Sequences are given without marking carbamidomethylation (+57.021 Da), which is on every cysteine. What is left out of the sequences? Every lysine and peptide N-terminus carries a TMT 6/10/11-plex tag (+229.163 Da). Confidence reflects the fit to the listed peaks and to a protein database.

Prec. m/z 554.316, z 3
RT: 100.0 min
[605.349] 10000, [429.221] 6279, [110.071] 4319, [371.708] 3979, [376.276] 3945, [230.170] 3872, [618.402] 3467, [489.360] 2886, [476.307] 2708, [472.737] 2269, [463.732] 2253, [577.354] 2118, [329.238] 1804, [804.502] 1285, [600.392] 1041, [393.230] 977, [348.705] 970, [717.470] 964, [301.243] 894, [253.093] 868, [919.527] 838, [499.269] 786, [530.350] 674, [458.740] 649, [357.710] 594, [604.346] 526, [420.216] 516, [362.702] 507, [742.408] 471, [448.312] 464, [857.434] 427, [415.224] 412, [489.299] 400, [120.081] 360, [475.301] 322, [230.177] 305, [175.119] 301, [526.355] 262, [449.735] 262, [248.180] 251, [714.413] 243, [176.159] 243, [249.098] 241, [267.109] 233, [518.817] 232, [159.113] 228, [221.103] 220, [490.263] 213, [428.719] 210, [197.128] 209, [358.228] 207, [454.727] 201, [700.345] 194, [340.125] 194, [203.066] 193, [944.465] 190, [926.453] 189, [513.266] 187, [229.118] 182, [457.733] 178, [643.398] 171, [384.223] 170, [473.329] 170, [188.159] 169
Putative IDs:
#1 VFEHDSVELK (prob. 99%)
Modified residues: only the fixed ones | Monoisotopic mass: 1659.9238 Da | Cleavages seen: 9 of 9 | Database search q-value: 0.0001 | Order not shown by the fragments: none
Ions assigned: 376.276: y1, 489.360: y2, 618.402: y3, 717.470: y4, 804.502: y5, 919.527: y6, 329.238: b1, 476.307: b2, 605.349: b3, 742.408: b4, 371.708: b4²⁺, 857.434: b5, 429.221: b5²⁺, 944.465: b6, 472.737: b6²⁺, 600.392: y3-H2O, 362.702: b4-H2O²⁺, 420.216: b5-H2O²⁺, 926.453: b6-H2O, 463.732: b6-H2O²⁺, 513.266: b7-H2O²⁺, 301.243: a1, 448.312: a2, 577.354: a3, 714.413: a4, 203.066: int(DS), 229.118: int(VE), 249.098: int(EH-H2O), 253.093: int(HD), 267.109: int(EH), 340.125: int(HDS), 110.071: Imm-H, 120.081: Imm-F, 230.170: intact tag

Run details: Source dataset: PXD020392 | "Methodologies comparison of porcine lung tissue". Material from Sus scrofa domesticus was analysed. Conditions of this sample: material: lung tissue; tmt mix: control and hydrogen sulfide inhalation lung samples; fraction: fraction 4. The protease used was trypsin. Instrument: Orbitrap Fusion Lumos (fragmentation by HCD).